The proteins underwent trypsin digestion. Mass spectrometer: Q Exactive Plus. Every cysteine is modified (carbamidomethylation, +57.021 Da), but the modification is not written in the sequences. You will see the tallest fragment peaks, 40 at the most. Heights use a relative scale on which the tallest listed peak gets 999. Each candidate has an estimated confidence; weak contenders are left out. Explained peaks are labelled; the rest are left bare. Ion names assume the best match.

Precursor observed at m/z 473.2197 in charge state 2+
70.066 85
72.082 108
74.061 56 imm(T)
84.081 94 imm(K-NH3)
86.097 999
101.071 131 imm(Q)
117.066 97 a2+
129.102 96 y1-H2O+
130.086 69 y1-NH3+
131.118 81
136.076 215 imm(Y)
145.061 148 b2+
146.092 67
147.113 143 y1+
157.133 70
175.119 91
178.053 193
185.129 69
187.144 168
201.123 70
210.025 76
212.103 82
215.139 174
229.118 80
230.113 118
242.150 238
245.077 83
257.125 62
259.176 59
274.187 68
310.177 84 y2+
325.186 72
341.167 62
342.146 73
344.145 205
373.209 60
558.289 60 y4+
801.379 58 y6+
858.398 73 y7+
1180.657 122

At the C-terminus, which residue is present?
Lysine, written K.

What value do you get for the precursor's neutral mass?
With 1.00728 as the proton mass, (m/z − 1.00728) × 2 = 944.425 Da.

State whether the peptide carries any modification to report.
No, none to report.

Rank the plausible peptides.
SGDQTFYK
Estimated confidence: firm, 99%